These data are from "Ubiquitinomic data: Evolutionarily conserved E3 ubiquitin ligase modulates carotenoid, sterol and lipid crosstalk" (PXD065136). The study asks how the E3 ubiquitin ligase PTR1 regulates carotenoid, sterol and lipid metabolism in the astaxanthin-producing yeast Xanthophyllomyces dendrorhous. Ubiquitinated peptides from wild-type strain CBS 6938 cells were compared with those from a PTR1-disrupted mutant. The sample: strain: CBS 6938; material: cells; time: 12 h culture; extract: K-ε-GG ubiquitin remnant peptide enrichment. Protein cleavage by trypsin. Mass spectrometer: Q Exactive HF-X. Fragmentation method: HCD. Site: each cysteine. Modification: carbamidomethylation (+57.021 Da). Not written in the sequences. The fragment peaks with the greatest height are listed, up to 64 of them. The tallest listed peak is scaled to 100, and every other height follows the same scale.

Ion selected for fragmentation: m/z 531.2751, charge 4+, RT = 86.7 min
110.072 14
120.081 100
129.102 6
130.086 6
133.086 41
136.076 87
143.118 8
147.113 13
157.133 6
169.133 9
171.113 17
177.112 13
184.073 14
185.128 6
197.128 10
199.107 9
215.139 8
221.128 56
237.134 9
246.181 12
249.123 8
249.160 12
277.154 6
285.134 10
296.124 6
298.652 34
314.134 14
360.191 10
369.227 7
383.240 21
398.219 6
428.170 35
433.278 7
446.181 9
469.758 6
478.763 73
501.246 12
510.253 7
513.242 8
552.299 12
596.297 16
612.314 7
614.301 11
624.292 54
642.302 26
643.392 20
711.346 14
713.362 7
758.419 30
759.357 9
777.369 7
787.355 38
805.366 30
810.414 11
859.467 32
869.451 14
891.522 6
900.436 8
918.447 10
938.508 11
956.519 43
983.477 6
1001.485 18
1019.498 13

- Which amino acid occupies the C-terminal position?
  K (lysine).

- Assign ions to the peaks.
  147.113 y1, 246.181 y2, 383.240 y3, 643.392 y5, 758.419 y6, 859.467 y7, 956.519 y8, 478.763 y8(2+), 552.299 y9(2+), 446.181 b3, 642.302 b5, 805.366 b6, 918.447 b7, 1019.498 b8, 510.253 b8(2+), 129.102 y1-18, 130.086 y1-17, 938.508 y8-18, 469.758 y8-18(2+), 428.170 b3-18, 624.292 b5-18, 787.355 b6-18, 900.436 b7-18, 1001.485 b8-18, 501.246 b8-18(2+), 777.369 a6, 169.133 internal PV-28, 171.113 internal PT-28, 197.128 internal PV, 199.107 internal PT, 215.139 internal LT, 221.128 internal TF-28, 237.134 internal HV, 249.123 internal TF, 249.160 internal YL-28, 277.154 internal YL, 285.134 internal FH, 296.124 internal PTD-18, 314.134 internal PTD, 360.191 internal PVY, 398.219 internal LFH, 513.242 internal DLFH, 711.346 internal PTDLFH, 110.072 immonium H, 120.081 immonium F, 136.076 immonium Y

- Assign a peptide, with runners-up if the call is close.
  ECRPVYLTFPTDLFHVK - 0.99